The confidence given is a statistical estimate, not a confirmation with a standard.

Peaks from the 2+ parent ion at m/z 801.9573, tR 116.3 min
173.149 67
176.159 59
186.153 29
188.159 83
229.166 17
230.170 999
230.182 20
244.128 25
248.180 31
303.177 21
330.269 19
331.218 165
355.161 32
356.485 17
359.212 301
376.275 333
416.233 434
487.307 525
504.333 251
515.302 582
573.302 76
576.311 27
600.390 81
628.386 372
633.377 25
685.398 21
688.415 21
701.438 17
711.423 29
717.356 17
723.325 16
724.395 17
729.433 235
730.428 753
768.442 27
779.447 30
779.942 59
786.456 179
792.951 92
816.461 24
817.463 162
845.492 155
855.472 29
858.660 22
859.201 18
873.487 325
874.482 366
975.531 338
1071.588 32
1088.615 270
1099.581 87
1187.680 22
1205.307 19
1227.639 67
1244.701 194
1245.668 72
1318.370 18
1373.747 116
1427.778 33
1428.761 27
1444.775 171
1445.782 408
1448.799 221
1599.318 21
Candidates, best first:
* [TMT6plex]-EGVLTGSPEQK[TMT6plex] (near certain, 99%)
PTMs: a TMT 6/10/11-plex tag on the N-terminus and a TMT 6/10/11-plex tag on K11; Calculated monoisotopic mass: 1601.9030 Da; Precursor mass error: -1.9 ppm; Intensity explained: 80%; Bonds covered: 10 of 10; Taxon: Homo sapiens; Residues the ladder does not order: none
Ion assignments: 376.275 (y1) | 504.333 (y2) | 633.377 (y3) | 730.428 (y4) | 817.463 (y5) | 874.482 (y6) | 975.531 (y7) | 1088.615 (y8) | 1187.680 (y9) | 1244.701 (y10) | 359.212 (b1) | 416.233 (b2) | 515.302 (b3) | 628.386 (b4) | 729.433 (b5) | 786.456 (b6) | 873.487 (b7) | 1099.581 (b9) | 1227.639 (b10) | 1071.588 (y8-NH3) | 711.423 (b5-H2O) | 768.442 (b6-H2O) | 855.472 (b7-H2O) | 331.218 (a1) | 487.307 (a3) | 600.390 (a4) | 701.438 (a5) | 845.492 (a7) | 792.951 (prec-H2O^2) | 355.161 (internal PEQ) | 230.170 (cleaved tag)

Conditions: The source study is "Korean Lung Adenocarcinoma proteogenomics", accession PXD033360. Origin (species): Homo sapiens. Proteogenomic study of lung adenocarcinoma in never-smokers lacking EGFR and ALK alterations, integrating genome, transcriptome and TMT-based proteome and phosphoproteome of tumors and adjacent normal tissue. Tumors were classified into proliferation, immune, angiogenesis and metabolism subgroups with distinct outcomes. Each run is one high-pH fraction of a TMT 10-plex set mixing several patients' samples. Recorded for this sample: material: lung tissue; clinical group: never-smoker lung adenocarcinoma without EGFR or ALK alteration; extract: tryptic peptides, high-pH reversed-phase fraction, global proteome; fraction: 9. Protease used: trypsin. Acquisition details: instrument Q Exactive, fragmentation HCD.